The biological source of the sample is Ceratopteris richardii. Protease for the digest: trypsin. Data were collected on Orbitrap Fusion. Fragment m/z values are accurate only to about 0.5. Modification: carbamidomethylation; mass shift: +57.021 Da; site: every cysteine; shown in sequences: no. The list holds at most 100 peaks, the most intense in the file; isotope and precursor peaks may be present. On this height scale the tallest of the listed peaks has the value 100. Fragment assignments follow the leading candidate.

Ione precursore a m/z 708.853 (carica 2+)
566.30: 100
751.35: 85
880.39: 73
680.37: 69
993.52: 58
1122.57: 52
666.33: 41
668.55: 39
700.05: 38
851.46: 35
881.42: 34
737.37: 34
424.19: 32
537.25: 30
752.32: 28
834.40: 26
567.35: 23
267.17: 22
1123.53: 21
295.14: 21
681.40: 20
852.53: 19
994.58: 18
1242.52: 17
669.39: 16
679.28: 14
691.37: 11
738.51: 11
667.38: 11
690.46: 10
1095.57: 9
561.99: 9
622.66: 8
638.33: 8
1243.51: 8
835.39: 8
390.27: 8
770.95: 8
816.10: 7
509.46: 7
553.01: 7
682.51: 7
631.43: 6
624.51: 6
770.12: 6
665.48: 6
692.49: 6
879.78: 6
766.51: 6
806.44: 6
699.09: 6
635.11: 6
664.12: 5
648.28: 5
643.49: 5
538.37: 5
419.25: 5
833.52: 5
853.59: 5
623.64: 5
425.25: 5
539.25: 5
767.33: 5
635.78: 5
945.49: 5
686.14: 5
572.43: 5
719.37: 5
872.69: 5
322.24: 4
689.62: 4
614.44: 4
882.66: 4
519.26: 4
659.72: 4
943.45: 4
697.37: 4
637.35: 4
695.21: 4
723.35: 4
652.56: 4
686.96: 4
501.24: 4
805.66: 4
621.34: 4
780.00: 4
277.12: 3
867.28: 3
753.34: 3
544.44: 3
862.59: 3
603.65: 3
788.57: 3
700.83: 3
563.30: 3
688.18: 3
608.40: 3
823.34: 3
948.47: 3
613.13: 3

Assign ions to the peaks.
322.24: y2 +FR, 566.30: y4 +PF, 680.37: y5 +N, 751.35: y6 +A, 880.39: y7 +E, 993.52: y8 +L, 1122.57: y9 +E, 561.99: y9²⁺, 295.14: b2 +FF, 424.19: b3 +E, 537.25: b4 +L, 666.33: b5 +E, 737.37: b6 +A, 851.46: b7 +N, 948.47: b8 +P, 1095.57: b9 +F, 1242.52: b10 +F, 277.12: b2-H2O, 519.26: b4-H2O, 648.28: b5-H2O, 719.37: b6-H2O, 834.40: b7-NH3, 267.17: a2, 638.33: a5, 700.05: parent-H2O²⁺, 425.25: b3 iso1, 538.37: b4 iso1, 567.35: y4 iso1, 667.38: b5 iso1, 681.40: y5 iso1, 738.51: b6 iso1, 752.32: y6 iso1, 835.39: b7-NH3 iso1, 852.53: b7 iso1, 881.42: y7 iso1, 994.58: y8 iso1, 1123.53: y9 iso1, 1243.51: b10 iso1

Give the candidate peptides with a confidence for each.
FFELEANPFFR
Certainty: confident, 99%

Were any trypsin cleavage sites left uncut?
Count: 0.